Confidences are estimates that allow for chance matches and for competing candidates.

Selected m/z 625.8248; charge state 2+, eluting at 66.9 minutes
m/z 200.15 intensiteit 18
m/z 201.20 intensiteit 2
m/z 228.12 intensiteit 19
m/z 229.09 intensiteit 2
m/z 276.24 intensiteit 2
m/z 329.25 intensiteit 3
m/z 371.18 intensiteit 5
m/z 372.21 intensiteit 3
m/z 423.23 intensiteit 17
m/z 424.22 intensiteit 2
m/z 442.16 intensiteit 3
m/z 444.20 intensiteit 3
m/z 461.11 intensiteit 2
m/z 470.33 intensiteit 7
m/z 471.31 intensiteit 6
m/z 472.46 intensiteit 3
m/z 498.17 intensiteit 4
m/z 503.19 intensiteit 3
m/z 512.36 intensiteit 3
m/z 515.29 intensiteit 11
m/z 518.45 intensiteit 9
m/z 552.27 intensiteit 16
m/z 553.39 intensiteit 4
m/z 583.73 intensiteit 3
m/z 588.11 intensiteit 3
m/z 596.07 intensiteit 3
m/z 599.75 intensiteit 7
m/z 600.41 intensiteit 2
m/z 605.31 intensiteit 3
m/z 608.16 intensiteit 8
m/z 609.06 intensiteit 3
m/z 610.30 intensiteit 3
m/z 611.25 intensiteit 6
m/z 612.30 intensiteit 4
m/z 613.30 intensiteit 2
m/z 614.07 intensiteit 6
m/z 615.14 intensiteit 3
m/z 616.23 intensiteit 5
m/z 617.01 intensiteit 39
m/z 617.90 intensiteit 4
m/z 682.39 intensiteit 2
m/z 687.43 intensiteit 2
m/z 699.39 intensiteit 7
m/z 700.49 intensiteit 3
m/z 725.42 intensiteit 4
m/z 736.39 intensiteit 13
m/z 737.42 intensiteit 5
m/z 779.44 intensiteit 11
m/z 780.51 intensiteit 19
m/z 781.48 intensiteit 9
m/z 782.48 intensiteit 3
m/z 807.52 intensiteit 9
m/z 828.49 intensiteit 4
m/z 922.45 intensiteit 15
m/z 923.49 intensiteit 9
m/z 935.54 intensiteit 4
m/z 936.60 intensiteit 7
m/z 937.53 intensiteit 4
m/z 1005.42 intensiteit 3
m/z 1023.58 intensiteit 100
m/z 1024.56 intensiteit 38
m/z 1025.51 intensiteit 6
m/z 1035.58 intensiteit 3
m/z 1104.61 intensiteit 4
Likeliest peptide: NITDAIAEFEK - 99%
Mass error: +12.8 ppm
Matched intensity: 68%
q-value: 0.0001
Fragment annotation:
  200.15 a2
  228.12 b2
  276.24 y2
  329.25 b3
  423.23 y3
  424.22 y3 M+1
  444.20 b4
  498.17 b5-NH3
  512.36 y9++
  515.29 b5
  552.27 y4
  553.39 y4 M+1
  605.31 y5-H2O
  610.30 b6-H2O
  611.25 b6-NH3
  617.01 precursor-H2O++
  682.39 b7-NH3
  699.39 b7
  700.49 b7 M+1
  736.39 y6
  737.42 y6 M+1
  807.52 y7
  828.49 b8
  922.45 y8
  923.49 y8 M+1
  1005.42 y9-H2O
  1023.58 y9
  1024.56 y9 M+1
  1104.61 b10

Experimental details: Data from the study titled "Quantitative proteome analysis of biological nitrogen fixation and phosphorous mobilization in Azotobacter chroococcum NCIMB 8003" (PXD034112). The sample: organism: Azotobacter chroococcum; strain: NCIMB 8003; material: cells. The proteins were cleaved with trypsin. The measurements used Orbitrap Fusion as the mass spectrometer and CID for fragmentation. Fragments were measured at unit resolution, so match them within 0.5 m/z.